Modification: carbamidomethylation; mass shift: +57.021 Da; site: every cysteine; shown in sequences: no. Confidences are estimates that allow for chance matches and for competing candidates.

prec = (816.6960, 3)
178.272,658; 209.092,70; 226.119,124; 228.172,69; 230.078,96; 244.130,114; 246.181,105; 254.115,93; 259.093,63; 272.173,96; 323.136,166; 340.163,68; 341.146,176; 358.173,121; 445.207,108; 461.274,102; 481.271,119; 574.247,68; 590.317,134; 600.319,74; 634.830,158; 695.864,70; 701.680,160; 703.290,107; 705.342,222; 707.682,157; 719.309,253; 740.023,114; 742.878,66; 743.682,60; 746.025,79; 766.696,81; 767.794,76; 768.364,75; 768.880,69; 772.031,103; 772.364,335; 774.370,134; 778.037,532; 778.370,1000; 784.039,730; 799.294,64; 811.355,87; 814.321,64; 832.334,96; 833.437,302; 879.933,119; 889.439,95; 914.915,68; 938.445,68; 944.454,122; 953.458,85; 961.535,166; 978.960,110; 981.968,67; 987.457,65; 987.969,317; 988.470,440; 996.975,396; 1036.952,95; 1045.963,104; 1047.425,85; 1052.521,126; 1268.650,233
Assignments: y2-H2O = 228.172; b2 = 230.078; y2 = 246.181; b3-H2O = 340.163; b3-NH3 = 341.146; b3 = 358.173; b4 = 445.207; y4 = 461.274; y8(2+) = 481.271; b5 = 574.247; y5 = 590.317; y13-H3PO4(2+) = 695.864; b6 = 703.290; y6 = 705.342; precursor-H3PO4(3+) = 784.039; b7-H2O = 814.321; b7 = 832.334; y7 = 833.437; y17-H3PO4(2+) = 953.458; y8 = 961.535; y18-H3PO4(2+) = 996.975; y18-H2O(2+) = 1036.952; y18(2+) = 1045.963; b9 = 1047.425
Assignment: NDKSEEEQSS(+79.97)SSVKKDETNVK [35%] or NDKSEEEQSSS(+79.97)SVKKDETNVK [30%] or NDKSEEEQSSSS(+79.97)VKKDETNVK [25%] or NDKSEEEQS(+79.97)SSSVKKDETNVK [10%]

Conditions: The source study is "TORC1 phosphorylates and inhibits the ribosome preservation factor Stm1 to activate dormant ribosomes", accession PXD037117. Species in the dataset: Saccharomyces cerevisiae and Homo sapiens. The sample: extract: phosphopeptides (Fe(III)-IMAC enrichment). For these measurements the instrument was Orbitrap Fusion Lumos.